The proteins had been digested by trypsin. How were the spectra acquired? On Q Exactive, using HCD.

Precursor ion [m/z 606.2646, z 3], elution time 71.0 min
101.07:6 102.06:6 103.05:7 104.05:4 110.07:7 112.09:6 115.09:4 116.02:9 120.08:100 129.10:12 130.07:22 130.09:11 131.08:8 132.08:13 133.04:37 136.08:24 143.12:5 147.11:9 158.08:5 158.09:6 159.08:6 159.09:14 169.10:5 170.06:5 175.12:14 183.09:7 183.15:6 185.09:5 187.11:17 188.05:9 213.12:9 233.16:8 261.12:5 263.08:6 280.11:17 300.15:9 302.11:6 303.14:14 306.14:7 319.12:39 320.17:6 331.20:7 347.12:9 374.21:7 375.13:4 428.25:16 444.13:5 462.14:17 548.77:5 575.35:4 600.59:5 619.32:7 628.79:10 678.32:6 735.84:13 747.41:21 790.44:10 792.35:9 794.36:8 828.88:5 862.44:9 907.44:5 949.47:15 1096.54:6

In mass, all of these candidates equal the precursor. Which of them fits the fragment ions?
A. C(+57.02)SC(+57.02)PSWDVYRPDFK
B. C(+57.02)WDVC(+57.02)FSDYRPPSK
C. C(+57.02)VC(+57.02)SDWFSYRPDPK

Selected: B, C(+57.02)WDVC(+57.02)FSDYRPPSK.

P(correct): 0.99
Fragment annotation: 120.08 = imm F; 319.12 = a2; 133.04 = a1; 136.08 = imm Y; 747.41 = y6; 462.14 = b3; 428.25 = y4; 949.47 = y8; 159.09 = imm W; 735.84 = y12++; 129.10 = y1-H2O; 130.09 = y1-NH3; 628.79 = y10++; 147.11 = y1; 347.12 = b2; 862.44 = y7; 374.21 = y6++; 331.20 = y3; 1096.54 = y9; 320.17 = internal YR; 302.11 = internal WD; 112.09 = imm R-NH3; 678.32 = y11++; 548.77 = y9++; 444.13 = b3-H2O; 185.09 = internal PS; 828.88 = y13++; 375.13 = internal DVC(+57.02)